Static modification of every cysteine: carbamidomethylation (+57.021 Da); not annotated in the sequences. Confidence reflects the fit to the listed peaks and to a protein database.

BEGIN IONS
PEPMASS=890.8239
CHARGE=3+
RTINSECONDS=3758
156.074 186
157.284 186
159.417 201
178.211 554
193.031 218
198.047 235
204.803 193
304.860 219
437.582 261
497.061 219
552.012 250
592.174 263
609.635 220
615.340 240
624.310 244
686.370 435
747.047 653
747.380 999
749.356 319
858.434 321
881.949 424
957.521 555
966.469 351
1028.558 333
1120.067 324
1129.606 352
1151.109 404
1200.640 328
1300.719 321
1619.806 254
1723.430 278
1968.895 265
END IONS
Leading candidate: ITGVGGTGVVTTSQIVATAGTLAGFHVR 0.60
Measured neutral mass: 2669.450 Da
Peak identities: y9 (957.521), y6 (686.370), y11 (1129.606), y10 (1028.558), y12 (1200.640)

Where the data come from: The sample was obtained from Mycolicibacterium smegmatis. Sample details: material: cells; genotype: CarD-FLAG; treatment: anhydrotetracycline induction; dose: 1 ng/mL anhydrotetracycline; time: stationary phase (24 h); medium: Middlebrook 7H9 with 0.2% glycerol and 0.05% Tween 80; extract: anti-FLAG immunoprecipitation eluate. The peptides come from proteins digested with trypsin. Spectra were recorded on Orbitrap Fusion Lumos using HCD fragmentation.